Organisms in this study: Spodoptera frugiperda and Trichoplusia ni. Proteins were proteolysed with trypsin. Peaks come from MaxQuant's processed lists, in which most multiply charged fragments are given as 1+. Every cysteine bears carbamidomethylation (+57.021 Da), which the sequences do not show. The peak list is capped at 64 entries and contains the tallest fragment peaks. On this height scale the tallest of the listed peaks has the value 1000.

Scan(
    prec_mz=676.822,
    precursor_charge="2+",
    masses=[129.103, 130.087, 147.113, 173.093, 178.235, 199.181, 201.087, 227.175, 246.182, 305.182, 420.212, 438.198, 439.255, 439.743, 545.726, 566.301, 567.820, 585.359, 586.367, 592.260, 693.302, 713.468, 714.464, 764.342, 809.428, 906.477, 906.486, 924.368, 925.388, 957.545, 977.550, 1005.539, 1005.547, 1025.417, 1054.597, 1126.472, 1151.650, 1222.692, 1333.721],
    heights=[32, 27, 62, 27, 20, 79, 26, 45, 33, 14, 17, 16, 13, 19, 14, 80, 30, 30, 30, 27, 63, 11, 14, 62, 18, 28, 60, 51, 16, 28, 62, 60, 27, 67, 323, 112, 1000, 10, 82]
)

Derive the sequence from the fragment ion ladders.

Precursor: m/z 676.822; charge: 2+; neutral mass: 1351.629 Da.

y ions, from the C-terminus, starting at water plus a proton (19.018):
y1 147.113: +128.095 = K
y3 305.182: +158.069 = a gap that fits A + S, or G + T (order open)
y4 420.212: +115.030 = D
y6 592.260: +172.048 = a gap that fits D + G (order open)
y7 693.302: +101.042 = T
y8 764.342: +71.040 = A
y9 924.368: +160.026 = C(+57.02)
y10 1025.417: +101.049 = T
y11 1126.472: +101.055 = T
Whole peptide (MH+) minus the last y ion: 226.16 = a gap consistent with L/I + L/I

Putting the steps together: <gap 226.16>TTCAT<gap 172.048>D<gap 158.069>K. This is not a full sequence.

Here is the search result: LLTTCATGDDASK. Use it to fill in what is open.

LL accounts for the 226.16 gap (calc. 226.168).
GD accounts for the 172.048 gap (calc. 172.048).
AS accounts for the 158.069 gap (calc. 158.069).
The whole peptide comes to 1351.629 Da, against 1351.629 measured.

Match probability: 99%
Interpreted peaks:
- y11, 1126.472
- a2, 199.181
- y10, 1025.417
- y7, 693.302
- y1, 147.113
- y8, 764.342
- y9, 924.368
- b2, 227.175
- y1-H2O, 129.103
- y1-NH3, 130.087
- y6, 592.260
- y4, 420.212
- y3, 305.182